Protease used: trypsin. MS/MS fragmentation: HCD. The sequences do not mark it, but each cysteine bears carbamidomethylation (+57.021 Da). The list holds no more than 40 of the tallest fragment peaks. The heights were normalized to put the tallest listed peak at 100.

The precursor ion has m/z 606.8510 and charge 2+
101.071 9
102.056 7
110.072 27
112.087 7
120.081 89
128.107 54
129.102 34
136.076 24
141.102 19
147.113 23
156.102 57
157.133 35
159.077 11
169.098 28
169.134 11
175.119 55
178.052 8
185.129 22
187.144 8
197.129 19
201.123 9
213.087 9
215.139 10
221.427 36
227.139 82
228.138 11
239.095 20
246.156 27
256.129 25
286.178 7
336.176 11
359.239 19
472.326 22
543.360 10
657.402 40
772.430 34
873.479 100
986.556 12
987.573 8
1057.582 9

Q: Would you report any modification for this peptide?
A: Yes, this peptide carries acetylation on the N-terminus.

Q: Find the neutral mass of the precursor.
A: In daltons, 1211.687, from (m/z − 1.00728) × 2.

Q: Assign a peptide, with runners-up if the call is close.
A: (+42.01)-IALTDNALIAR
Assignment confidence: 99%

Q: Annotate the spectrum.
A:
immonium R-NH3	112.09
a1	128.11
b1	156.10
internal AL-CO	157.13
y1	175.12
internal AL	185.13
internal LT-CO	187.14
internal LT-H2O	197.13
internal LT	215.14
b2	227.14
y2	246.16
internal ALT	286.18
y3	359.24
y4	472.33
y5	543.36
y6	657.40
y7	772.43
y8	873.48
y9	986.56
y10	1057.58

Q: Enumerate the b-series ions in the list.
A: b1 and b2.

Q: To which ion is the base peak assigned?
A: mz=873.479; ion=y8; description=the last 8 residues (TDNALIAR), charge 1+

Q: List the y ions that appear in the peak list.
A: y1, y2, y3, y4, y5, y6, y7, y8, y9 and y10.